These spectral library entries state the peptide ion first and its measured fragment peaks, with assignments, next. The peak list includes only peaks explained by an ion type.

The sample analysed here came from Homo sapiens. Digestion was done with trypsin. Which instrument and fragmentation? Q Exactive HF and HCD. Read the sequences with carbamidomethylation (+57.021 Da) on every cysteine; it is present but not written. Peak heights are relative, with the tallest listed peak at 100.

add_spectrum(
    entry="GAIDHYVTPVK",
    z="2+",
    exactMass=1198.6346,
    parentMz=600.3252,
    peaks=[
    (84.081,52,"immonium K-NH3"),
    (86.097,91,"immonium L/I"),
    (101.071,11,"a2"),
    (110.072,29,"immonium H"),
    (129.066,10,"b2"),
    (129.102,51,"y1-H2O"),
    (130.086,68,"y1-NH3"),
    (147.113,100,"y1"),
    (169.133,25,"internal PV-CO"),
    (197.128,19,"internal PV"),
    (229.119,12,"internal ID"),
    (246.181,12,"y2"),
    (253.093,21,"internal DH"),
    (301.130,10,"internal HY"),
    (343.234,69,"y3"),
    (416.154,16,"internal DHY"),
    (422.241,28,"y7++"),
    (444.281,27,"y4"),
    (466.242,24,"a5"),
    (468.733,8,"b9-H2O++"),
    (479.755,16,"y8++"),
    (494.235,26,"b5"),
    (515.225,8,"internal DHYV"),
    (536.294,8,"y9++"),
    (543.351,15,"y5"),
    (629.304,17,"a6"),
    (657.299,33,"b6"),
    (706.412,24,"y6"),
    (756.366,28,"b7"),
    (839.407,45,"b8-H2O"),
    (843.465,17,"y7"),
    (857.416,34,"b8"),
    (958.495,16,"y8")
]
)
Assignment confidence: 99%

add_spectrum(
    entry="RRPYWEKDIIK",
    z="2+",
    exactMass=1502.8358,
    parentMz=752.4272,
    peaks=[
    (129.103,27,"y1-H2O"),
    (130.087,11,"y1-NH3"),
    (136.076,25,"immonium Y"),
    (147.113,26,"y1"),
    (159.092,5,"immonium W"),
    (260.196,6,"y2"),
    (373.282,8,"y3"),
    (488.307,4,"y4"),
    (557.287,10,"b8-H2O++"),
    (557.777,15,"b8-NH3++"),
    (566.288,100,"b8++"),
    (614.320,11,"b9-NH3++"),
    (622.831,17,"b9++"),
    (679.372,26,"b10++"),
    (743.419,13,"precursor-H2O++"),
    (743.914,27,"precursor-NH3++"),
    (871.423,4,"b6-NH3"),
    (888.450,9,"b6"),
    (1114.540,7,"b8-NH3")
]
)
Assignment confidence: 99%

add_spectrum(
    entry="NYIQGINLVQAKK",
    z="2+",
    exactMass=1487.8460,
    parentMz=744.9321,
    peaks=[
    (129.102,27,"y1-H2O"),
    (136.076,28,"immonium Y"),
    (147.113,13,"y1"),
    (200.139,17,"internal AK"),
    (228.134,9,"internal IN"),
    (242.150,10,"internal IQ"),
    (250.118,100,"a2"),
    (278.114,54,"b2"),
    (285.155,8,"internal GIN"),
    (373.186,8,"b3-H2O"),
    (391.197,34,"b3"),
    (474.304,13,"y4"),
    (541.324,9,"y10-NH3++"),
    (573.370,9,"y5"),
    (800.497,17,"y7"),
    (970.604,44,"y9"),
    (1081.637,22,"y10-NH3"),
    (1098.664,30,"y10")
]
)
Assignment confidence: 99%